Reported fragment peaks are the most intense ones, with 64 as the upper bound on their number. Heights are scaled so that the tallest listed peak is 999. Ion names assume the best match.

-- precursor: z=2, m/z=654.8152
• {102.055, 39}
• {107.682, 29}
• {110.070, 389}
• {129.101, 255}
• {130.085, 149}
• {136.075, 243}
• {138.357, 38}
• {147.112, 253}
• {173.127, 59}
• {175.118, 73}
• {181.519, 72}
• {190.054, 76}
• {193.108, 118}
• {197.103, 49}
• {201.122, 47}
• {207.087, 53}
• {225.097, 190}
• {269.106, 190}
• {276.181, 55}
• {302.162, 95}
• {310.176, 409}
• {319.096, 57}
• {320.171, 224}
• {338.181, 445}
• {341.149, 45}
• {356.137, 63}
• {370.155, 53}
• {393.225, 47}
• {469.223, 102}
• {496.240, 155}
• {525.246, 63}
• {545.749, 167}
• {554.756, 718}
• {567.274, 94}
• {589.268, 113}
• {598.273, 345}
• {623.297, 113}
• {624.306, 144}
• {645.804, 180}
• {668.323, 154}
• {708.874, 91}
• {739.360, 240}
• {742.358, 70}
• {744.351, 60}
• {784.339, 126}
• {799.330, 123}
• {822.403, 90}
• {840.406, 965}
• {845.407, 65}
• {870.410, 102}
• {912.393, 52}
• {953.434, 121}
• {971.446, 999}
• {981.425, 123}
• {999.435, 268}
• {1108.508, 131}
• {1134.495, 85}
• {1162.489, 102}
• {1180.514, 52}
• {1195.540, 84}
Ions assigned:
  147.112 y1
  310.176 y2
  496.240 y4
  567.274 y5
  668.323 y6
  739.360 y7
  840.406 y8
  971.446 y9
  1108.508 y10
  554.756 y10^2
  1195.540 y11
  598.273 y11^2
  201.122 b2
  338.181 b3
  469.223 b4
  742.358 b7
  870.410 b9
  129.101 y1-H2O
  130.085 y1-NH3
  822.403 y8-H2O
  953.434 y9-H2O
  545.749 y10-H2O^2
  589.268 y11-H2O^2
  320.171 b3-H2O
  623.297 b6-H2O
  173.127 a2
  645.804 parent-H2O^2
  197.103 internal-SH-CO
  207.087 internal-SH-H2O
  225.097 internal-SH
  269.106 internal-HM
  356.137 internal-SHM
  370.155 internal-HMT
  102.055 imm E
  110.070 imm H
  136.075 imm Y
Candidate: ISHMTATAGEYK
Certainty: 99%
Lower-ranked matches: -
Modifications: none
Elemental formula: C56H89N15O19S
Precursor mass error: -1.6 ppm
Intensity explained: 80%
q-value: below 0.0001
From protein: Transmembrane protein (TGME49_238100, A0A125YUL0)
Protein positions: 115-126
Protein's organism: Toxoplasma gondii
Precursor neutral mass: 1307.616 Da

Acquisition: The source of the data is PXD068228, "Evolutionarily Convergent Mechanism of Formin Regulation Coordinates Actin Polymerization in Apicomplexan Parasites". Organism: Toxoplasma gondii ME49. The sample: strain: ME49; extract: in-gel tryptic digest. Digestion: trypsin. Spectrometer: Orbitrap Eclipse.